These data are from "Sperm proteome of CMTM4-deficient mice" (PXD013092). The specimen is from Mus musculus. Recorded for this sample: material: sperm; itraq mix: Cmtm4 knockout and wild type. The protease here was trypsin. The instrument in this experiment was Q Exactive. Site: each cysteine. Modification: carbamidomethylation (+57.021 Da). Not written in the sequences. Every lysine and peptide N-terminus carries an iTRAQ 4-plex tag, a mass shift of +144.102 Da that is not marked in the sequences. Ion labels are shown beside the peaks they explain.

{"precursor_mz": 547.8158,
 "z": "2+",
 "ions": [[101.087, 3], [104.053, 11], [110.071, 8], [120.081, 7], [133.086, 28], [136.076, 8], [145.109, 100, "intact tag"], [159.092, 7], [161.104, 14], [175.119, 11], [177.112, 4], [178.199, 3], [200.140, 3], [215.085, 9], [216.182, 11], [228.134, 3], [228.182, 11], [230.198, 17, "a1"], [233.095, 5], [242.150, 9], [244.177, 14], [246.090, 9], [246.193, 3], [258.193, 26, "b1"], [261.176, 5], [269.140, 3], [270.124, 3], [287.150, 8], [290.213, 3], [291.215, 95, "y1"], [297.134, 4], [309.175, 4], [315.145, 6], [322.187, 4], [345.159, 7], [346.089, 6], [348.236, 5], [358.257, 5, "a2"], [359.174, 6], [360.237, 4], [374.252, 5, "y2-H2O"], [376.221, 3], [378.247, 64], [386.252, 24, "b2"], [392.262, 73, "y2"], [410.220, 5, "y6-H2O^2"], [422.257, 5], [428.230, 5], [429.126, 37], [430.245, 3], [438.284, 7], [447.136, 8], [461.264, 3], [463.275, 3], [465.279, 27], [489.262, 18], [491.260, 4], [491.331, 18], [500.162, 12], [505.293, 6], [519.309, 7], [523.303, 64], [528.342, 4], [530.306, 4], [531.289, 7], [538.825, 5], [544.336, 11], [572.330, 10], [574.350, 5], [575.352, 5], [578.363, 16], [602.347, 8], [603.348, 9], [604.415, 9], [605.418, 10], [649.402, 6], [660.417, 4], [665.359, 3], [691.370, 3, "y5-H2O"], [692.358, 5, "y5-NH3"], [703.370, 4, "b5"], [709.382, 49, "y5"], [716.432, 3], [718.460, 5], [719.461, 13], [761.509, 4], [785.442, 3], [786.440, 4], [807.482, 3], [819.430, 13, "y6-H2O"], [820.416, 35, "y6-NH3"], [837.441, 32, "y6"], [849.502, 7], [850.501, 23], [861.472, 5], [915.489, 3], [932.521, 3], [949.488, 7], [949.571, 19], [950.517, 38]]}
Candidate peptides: {"LQETSTK": "85%"}
Elemental formula: C41[13C]6H83N11[15N]2O16
Intensity explained: 38%
Neutral mass: 1093.617 Da
Order not shown by the fragments: E3-S5